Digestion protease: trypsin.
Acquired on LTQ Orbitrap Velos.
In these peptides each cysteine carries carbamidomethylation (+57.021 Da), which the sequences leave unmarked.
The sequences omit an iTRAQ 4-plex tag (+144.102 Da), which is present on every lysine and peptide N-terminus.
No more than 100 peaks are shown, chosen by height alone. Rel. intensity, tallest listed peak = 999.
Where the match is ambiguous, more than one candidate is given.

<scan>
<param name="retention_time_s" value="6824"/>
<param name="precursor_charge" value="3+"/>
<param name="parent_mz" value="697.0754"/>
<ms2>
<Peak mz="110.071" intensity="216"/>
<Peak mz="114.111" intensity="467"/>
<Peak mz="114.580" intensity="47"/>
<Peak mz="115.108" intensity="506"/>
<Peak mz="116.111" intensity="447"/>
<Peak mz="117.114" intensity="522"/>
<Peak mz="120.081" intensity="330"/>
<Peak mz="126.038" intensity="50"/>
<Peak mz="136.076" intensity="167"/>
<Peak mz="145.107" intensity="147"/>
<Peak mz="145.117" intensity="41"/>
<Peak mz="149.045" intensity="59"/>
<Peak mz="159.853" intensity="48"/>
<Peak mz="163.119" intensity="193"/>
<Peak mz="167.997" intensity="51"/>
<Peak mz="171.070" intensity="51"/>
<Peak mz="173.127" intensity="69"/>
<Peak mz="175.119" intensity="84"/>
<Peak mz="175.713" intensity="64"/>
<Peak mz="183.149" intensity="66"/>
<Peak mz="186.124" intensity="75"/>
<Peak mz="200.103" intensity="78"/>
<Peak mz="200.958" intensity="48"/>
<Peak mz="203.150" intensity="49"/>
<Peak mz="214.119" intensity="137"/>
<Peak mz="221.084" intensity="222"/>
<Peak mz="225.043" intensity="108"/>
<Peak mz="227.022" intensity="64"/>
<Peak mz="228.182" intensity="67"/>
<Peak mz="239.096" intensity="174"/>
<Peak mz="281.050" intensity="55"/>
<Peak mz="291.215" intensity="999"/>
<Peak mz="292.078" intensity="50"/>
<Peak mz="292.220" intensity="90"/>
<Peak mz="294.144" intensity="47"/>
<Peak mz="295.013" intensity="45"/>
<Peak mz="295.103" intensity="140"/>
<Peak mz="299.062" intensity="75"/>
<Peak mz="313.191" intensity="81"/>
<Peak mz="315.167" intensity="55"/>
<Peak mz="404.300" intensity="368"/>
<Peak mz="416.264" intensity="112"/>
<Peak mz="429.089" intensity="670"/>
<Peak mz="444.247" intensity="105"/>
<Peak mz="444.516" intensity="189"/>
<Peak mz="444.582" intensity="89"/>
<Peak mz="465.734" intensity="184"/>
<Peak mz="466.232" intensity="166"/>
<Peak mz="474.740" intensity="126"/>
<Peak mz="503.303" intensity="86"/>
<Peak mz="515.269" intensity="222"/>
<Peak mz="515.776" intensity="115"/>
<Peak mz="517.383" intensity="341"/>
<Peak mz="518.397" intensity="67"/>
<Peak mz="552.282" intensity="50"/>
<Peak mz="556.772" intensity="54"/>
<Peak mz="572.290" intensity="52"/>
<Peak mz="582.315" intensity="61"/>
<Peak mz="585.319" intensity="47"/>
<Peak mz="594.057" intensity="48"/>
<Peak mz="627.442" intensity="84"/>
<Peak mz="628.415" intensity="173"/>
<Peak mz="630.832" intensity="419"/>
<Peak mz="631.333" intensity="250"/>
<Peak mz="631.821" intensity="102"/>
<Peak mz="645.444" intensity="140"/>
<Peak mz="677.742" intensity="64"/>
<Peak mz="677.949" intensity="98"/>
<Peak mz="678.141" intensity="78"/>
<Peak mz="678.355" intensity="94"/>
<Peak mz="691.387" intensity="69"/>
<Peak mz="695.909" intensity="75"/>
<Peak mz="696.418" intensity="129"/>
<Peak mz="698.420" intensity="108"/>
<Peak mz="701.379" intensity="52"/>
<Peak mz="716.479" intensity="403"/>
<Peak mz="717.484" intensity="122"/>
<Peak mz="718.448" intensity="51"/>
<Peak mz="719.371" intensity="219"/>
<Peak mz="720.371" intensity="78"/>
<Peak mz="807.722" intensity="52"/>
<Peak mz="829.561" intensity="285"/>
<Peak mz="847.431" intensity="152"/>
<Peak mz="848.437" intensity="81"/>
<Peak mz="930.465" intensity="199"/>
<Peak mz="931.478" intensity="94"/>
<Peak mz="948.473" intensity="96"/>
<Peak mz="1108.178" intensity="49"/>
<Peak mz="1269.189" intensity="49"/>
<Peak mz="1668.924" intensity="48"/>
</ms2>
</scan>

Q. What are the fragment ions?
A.
mz,ion
114.111,reporter ion
115.108,reporter ion
116.111,reporter ion
117.114,reporter ion
291.215,y1+
292.220,y1+ iso1
315.167,int TVN
404.300,y2+
416.264,b3+
517.383,y3+
628.415,y4-NH3+
645.444,y4+
716.479,y5+
717.484,y5+ iso1
719.371,b6+
720.371,b6+ iso1
829.561,y6+
847.431,b7+
848.437,b7+ iso1
930.465,b8-H2O+
948.473,b8+

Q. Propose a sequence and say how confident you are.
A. TGLSSEQTVNVLAQILK
Certainty: near certain, 99%

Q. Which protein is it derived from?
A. General transcription factor IIF subunit 1 (GTF2F1, P35269), residues 482 to 498.

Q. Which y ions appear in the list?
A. y1, y2, y3, y4, y5 and y6.